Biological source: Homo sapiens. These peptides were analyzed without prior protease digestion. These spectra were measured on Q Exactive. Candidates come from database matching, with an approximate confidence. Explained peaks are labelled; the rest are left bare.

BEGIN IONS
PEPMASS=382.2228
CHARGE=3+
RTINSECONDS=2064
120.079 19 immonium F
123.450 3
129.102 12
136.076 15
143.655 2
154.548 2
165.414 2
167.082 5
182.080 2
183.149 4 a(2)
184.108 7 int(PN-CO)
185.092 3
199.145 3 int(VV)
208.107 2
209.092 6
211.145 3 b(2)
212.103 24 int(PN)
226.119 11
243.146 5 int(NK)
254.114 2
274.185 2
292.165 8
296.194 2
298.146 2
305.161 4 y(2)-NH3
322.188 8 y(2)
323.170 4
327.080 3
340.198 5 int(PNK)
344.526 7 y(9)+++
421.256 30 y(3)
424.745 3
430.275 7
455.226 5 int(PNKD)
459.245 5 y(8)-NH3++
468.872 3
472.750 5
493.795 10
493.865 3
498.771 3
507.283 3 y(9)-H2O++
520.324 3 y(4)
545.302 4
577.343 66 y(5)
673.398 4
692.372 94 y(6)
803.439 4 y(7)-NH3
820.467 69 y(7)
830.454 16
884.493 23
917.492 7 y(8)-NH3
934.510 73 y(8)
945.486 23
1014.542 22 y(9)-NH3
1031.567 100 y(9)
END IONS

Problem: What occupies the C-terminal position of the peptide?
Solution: Phenylalanine (F)

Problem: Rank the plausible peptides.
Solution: LPNKDGVVRF
Chance of being right: 0.99
Also possible: none close